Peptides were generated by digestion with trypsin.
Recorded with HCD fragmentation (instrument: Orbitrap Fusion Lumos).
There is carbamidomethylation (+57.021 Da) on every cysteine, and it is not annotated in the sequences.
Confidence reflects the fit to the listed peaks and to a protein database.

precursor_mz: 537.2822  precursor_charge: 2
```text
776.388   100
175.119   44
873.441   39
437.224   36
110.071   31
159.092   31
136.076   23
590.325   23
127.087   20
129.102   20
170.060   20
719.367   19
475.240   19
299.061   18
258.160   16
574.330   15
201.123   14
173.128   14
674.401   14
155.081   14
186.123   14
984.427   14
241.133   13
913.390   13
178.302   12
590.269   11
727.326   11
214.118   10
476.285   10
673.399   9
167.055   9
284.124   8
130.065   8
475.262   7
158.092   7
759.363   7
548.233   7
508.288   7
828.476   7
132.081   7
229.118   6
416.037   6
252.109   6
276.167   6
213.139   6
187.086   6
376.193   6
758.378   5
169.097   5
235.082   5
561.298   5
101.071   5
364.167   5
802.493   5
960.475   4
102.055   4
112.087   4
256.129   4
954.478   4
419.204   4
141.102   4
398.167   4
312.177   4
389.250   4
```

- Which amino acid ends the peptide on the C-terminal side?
  Arginine [R].

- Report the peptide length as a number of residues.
  It has 10 residues.

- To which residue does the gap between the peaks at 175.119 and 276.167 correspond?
  A gap of 101.048 fits threonine (T), residue mass 101.048.

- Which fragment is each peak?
  102.055 (imm. E); 112.087 (imm. R-NH3); 127.087 (internal-PG-CO); 155.081 (internal-PG); 158.092 (y1-NH3); 173.128 (a2); 175.119 (y1); 201.123 (b2); 276.167 (y2); 284.124 (internal-PGE); 389.250 (y3); 398.167 (internal-PGEN); 437.224 (y8^2); 476.285 (y4); 590.325 (y5); 719.367 (y6); 758.378 (y7-H2O); 759.363 (y7-NH3); 776.388 (y7); 873.441 (y8); 960.475 (y9)

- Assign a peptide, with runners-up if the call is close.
  LSPGENSLTR [almost certain]

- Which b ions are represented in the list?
  b2.

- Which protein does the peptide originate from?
  Tyrosinase copper-binding domain-containing protein (O3P69_015072, A0AAW0T4A0), residues 535 to 544.

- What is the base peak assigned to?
  m/z: 776.388 | Ion: y7 | Description: the last 7 residues (GENSLTR), charge 1+

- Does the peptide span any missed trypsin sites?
  Zero.